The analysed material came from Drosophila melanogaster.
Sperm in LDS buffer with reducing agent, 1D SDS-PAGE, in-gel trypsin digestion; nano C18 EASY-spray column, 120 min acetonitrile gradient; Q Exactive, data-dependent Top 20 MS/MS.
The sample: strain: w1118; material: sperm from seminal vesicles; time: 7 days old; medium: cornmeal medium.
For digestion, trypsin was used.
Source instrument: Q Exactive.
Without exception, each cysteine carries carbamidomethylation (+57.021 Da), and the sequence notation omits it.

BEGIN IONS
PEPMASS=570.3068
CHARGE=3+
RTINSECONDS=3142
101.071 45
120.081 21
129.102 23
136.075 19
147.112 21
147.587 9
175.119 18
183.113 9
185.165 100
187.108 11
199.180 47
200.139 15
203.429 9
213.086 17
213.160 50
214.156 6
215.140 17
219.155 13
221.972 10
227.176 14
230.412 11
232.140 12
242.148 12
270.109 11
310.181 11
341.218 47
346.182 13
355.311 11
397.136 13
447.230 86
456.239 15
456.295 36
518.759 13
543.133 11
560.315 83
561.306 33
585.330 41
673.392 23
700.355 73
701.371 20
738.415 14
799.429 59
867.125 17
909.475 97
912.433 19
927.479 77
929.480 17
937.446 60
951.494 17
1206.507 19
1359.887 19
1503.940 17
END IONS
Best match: GSGRPVNGPDVIITGNR (prob. 0.90)
Modifications: none
Calculated mass: 1707.9016 Da
Error: -1.8 ppm
Intensity explained: 21%
Bonds covered: 6 of 16
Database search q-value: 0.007
Taxon: Drosophila melanogaster
Observed mass: 1707.899 Da
Fragment ions: 175.119 y1 | 270.109 internal-GPD | 346.182 y3 | 447.230 y4 | 518.759 b11++ | 560.315 y5 | 673.392 y6 | 937.446 b10